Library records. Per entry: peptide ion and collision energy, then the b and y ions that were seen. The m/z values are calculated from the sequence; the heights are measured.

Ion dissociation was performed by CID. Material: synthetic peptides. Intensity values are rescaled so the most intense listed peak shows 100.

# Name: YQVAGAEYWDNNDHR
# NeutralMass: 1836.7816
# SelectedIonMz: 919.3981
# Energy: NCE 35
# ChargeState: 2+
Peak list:
    1119.460,100 [y8]
    1376.561,87 [y11]
    956.397,82 [y7]
    773.837,81 [y13++]
    1248.503,71 [y9]
    1447.599,67 [y12]
    770.318,53 [y6]
    655.291,52 [y5]
    724.303,42 [y12++]
    1546.667,32 [y13]
    312.178,29 [y2]
    1319.540,28 [y10]
    1183.505,24 [b10]
    1526.618,21 [b13]
    292.129,20 [b2]
    882.399,19 [b8]
    391.198,16 [b3]
    719.336,15 [b7]
    1663.677,14 [b14]
    1068.479,14 [b9]
    688.784,14 [y11++]
    590.293,8 [b6]
    462.235,7 [b4]
    837.866,7 [y14++]
    541.248,6 [y4]
    427.205,5 [y3]
    1411.591,4 [b12]
    832.342,4 [b14++]
    1297.548,4 [b11]
    519.256,3 [b5]
    660.274,3 [y10++]
    560.234,3 [y8++]
    478.702,1 [y7++]
    1674.725,1 [y14]
END

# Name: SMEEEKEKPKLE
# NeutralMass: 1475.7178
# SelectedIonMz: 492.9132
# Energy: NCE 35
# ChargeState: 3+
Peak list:
    629.830,100 [y10++]
    486.292,12 [y4]
    565.309,10 [y9++]
    436.266,7 [y7++]
    219.080,7 [b2]
    695.350,6 [y11++]
    665.340,4 [b11++]
    477.165,4 [b4]
    608.798,3 [b10++]
    500.787,3 [y8++]
    261.145,2 [y2]
    863.345,1 [b7]
    614.387,1 [y5]
    743.430,1 [y6]
    348.122,1 [b3]
    606.208,1 [b5]
    148.060,1 [y1]
    871.525,1 [y7]
    372.219,1 [y6++]
    307.697,1 [y5++]
    389.239,1 [y3]
    991.440,1 [b8]
    243.650,1 [y4++]
    734.303,1 [b6]
    1000.567,1 [y8]
    195.123,1 [y3++]
    432.176,1 [b7++]
    496.224,1 [b8++]
    1088.493,1 [b9]
    1129.610,1 [y9]
END

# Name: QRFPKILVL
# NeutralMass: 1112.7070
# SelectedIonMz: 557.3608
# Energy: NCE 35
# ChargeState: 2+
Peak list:
    491.813,100 [b8++]
    442.279,23 [b7++]
    529.288,17 [b4]
    770.467,16 [b6]
    657.383,10 [b5]
    883.551,10 [b7]
    432.235,8 [b3]
    231.170,6 [y2]
    285.167,6 [b2]
    385.737,5 [b6++]
    415.281,3 [y7++]
    344.254,3 [y3]
    829.555,2 [y7]
    457.338,2 [y4]
    493.331,2 [y8++]
    982.620,1 [b8]
    682.486,1 [y6]
    329.195,1 [b5++]
    585.433,1 [y5]
    985.656,1 [y8]
    265.148,1 [b4++]
    293.220,1 [y5++]
END

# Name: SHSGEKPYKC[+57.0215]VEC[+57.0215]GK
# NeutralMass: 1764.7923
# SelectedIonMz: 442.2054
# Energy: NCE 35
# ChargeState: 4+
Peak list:
    570.762,100 [y9++]
    514.574,85 [y13+++]
    225.098,28 [b2]
    498.194,21 [b5]
    485.564,16 [y12+++]
    493.208,15 [y4]
    364.165,13 [y3]
    522.236,13 [y8++]
    376.657,11 [y6++]
    560.261,10 [y14+++]
    752.307,9 [y6]
    626.289,8 [b6]
    592.276,8 [y5]
    425.205,6 [b11+++]
    294.139,6 [y7+++]
    507.754,5 [b9++]
    312.130,4 [b3]
    392.182,3 [b10+++]
    369.152,3 [b4]
    880.402,2 [y7]
    468.219,2 [b12+++]
    313.648,2 [b6++]
    634.810,2 [y10++]
    204.134,2 [y2]
    466.557,2 [y11+++]
    362.175,2 [b7++]
    296.642,2 [y5++]
    348.493,1 [y8+++]
    521.562,1 [b13+++]
    699.331,1 [y11++]
    147.113,1 [y1]
    701.825,1 [b12++]
    209.435,1 [b6+++]
    338.838,1 [b9+++]
    247.107,1 [y4++]
    637.303,1 [b11++]
    727.842,1 [y12++]
    587.769,1 [b10++]
    771.358,1 [y13++]
    886.405,1 [b8]
    249.601,1 [b5++]
    1043.465,1 [y8]
    182.586,1 [y3++]
    781.840,1 [b13++]
    1014.500,1 [b9]
    443.706,1 [b8++]
    241.786,1 [b7+++]
    723.342,1 [b7]
    185.079,1 [b4++]
    810.351,1 [b14++]
    1140.518,1 [y9]
END

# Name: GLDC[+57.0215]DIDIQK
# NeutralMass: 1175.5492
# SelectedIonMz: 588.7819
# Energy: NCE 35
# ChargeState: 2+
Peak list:
    503.729,100 [y8++]
    1006.451,43 [y8]
    674.281,29 [b6]
    731.393,28 [y6]
    891.424,26 [y7]
    902.392,20 [b8]
    1030.451,18 [b9]
    616.366,15 [y5]
    446.170,11 [b4]
    446.216,11 [y7++]
    388.255,11 [y3]
    789.308,10 [b7]
    561.197,10 [b5]
    275.171,9 [y2]
    286.140,8 [b3]
    560.271,3 [y9++]
    171.113,2 [b2]
    308.687,1 [y5++]
    366.200,1 [y6++]
END

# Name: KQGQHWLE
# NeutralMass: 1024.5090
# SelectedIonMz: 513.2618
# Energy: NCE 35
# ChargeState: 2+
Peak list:
    439.735,100 [b7++]
    579.300,28 [b5]
    383.193,25 [b6++]
    765.379,22 [b6]
    261.145,10 [y2]
    584.283,9 [y4]
    769.363,8 [y6]
    447.224,7 [y3]
    878.463,7 [b7]
    897.421,5 [y7]
    148.060,4 [y1]
    449.214,3 [y7++]
    442.241,3 [b4]
    712.341,2 [y5]
    257.161,2 [b2]
    314.182,1 [b3]
    290.154,1 [b5++]
    221.624,1 [b4++]
END

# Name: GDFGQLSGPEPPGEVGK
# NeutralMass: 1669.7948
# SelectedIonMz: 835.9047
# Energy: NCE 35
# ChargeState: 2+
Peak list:
    683.372,100 [y7]
    966.489,72 [y10]
    1053.521,62 [y11]
    988.437,57 [b10]
    909.468,33 [y9]
    705.320,24 [b7]
    618.288,22 [b6]
    1166.605,22 [y12]
    1467.675,18 [b15]
    749.880,14 [y15++]
    762.342,13 [b8]
    1368.607,12 [b14]
    676.346,7 [y14++]
    505.204,7 [b5]
    586.320,6 [y6]
    1524.697,5 [b16]
    303.203,5 [y3]
    1085.490,3 [b11]
    807.394,3 [y16++]
    1239.564,2 [b13]
    1182.543,2 [b12]
    647.836,2 [y13++]
    489.267,2 [y5]
    812.415,2 [y8]
    432.245,2 [y4]
    1351.685,1 [y14]
    583.806,1 [y12++]
    377.146,1 [b4]
    1294.664,1 [y13]
    859.394,1 [b9]
    483.748,1 [y10++]
    320.124,1 [b3]
    527.264,1 [y11++]
    455.237,1 [y9++]
END

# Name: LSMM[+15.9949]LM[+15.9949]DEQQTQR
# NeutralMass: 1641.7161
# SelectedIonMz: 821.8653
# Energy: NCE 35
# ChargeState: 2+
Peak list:
    789.385,100 [y6]
    721.807,94 [y11++]
    904.412,77 [y7]
    1051.447,69 [y8]
    1164.531,52 [y9]
    660.342,48 [y5]
    532.284,48 [y4]
    404.225,41 [y3]
    656.287,26 [y10++]
    1239.505,24 [b10]
    1111.447,19 [b9]
    739.319,18 [b6]
    854.346,17 [b7]
    479.199,15 [b4]
    1468.612,14 [b12]
    983.388,13 [b8]
    765.323,13 [y12++]
    303.178,11 [y2]
    592.283,10 [b5]
    1311.567,9 [y10]
    1340.553,9 [b11]
    582.769,3 [y9++]
    332.164,2 [b3]
    526.227,2 [y8++]
    1442.607,1 [y11]
    1529.639,1 [y12]
    395.196,1 [y6++]
END